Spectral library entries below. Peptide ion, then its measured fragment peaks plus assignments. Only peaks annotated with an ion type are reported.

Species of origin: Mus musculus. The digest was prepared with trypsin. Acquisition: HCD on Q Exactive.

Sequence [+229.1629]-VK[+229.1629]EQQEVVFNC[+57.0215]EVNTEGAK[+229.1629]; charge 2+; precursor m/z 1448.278
230.170 <1.00> tag ion
275.081 <0.02> int. NC[+57.0215]
301.243 <0.07> a1+
329.238 <0.07> b1+
376.275 <0.32> y1+
389.149 <0.02> int. C[+57.0215]EV
447.311 <0.12> y2+
504.334 <0.42> y3+
615.366 <0.06> y4-H2O+
633.376 <0.07> y4+
658.499 <0.07> a2+
686.496 <0.14> b2+
734.422 <0.09> y5+
787.543 <0.08> a3+
815.538 <0.12> b3+
831.444 <0.02> y6-NH3+
848.467 <0.11> y6+
915.600 <0.02> a4+
943.596 <0.07> b4+
947.531 <0.02> y7+
948.535 <0.02> y7+ iso1
1043.654 <0.02> a5+
1071.649 <0.05> b5+
1172.703 <0.03> a6+
1200.700 <0.14> b6+
1271.771 <0.02> a7+
1299.766 <0.07> b7+
1300.764 <0.09> b7+ iso1
1398.834 <0.06> b8+
1497.714 <0.02> y11+
Estimated confidence: 99%